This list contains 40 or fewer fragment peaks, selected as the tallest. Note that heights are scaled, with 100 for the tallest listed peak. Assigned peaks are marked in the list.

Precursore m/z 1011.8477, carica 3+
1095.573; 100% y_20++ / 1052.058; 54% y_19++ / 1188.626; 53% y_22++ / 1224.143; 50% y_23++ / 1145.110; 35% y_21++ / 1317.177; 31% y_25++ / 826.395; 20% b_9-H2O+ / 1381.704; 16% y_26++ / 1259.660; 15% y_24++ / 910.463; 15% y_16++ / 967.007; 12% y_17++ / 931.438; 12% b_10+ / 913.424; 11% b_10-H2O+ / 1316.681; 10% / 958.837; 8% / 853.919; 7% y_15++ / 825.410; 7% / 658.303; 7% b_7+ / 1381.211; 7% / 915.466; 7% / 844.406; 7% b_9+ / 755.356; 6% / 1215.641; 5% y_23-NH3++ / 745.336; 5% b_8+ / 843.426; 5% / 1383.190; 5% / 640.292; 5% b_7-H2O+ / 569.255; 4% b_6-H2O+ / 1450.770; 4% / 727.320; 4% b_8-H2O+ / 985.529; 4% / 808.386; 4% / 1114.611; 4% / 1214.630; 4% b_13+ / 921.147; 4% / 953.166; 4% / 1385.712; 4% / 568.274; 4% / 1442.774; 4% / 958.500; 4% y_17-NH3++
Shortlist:
* SALQ[Deamidated]N[Deamidated]AASVSGLLLTTEVMICDIPEKEAK (85%)
Modifications: deamidation on Q4 and deamidation on N5; Elemental formula: C130H221N31O47S2; Calculated monoisotopic mass: 3032.5298 Da; Precursor error: -2.8 ppm; Share of listed intensity explained: 84%; Backbone bonds with an ion: 11 of 28; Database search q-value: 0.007; Stretches of unproven order: S1-L3, G11-L12, T15-K29

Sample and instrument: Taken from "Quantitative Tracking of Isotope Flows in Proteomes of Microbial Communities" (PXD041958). The study develops a proteomic stable isotope probing method that identifies and quantifies 15N incorporation into thousands of proteins from microbial community samples. It was validated with acid mine drainage biofilm standards of known 15N enrichment and then used to follow 15N flow from established into regrowing biofilms over time. These runs are repeat injections of one dynamic SIP sample at the first time point. Recorded for this sample: organism: acid mine drainage microbial community; material: biofilm; time: time point 0; setting: laboratory bioreactor, 40 °C, aerobic. The peptides result from digestion with trypsin. The measurements used LTQ Orbitrap Velos as the mass spectrometer and CID for fragmentation.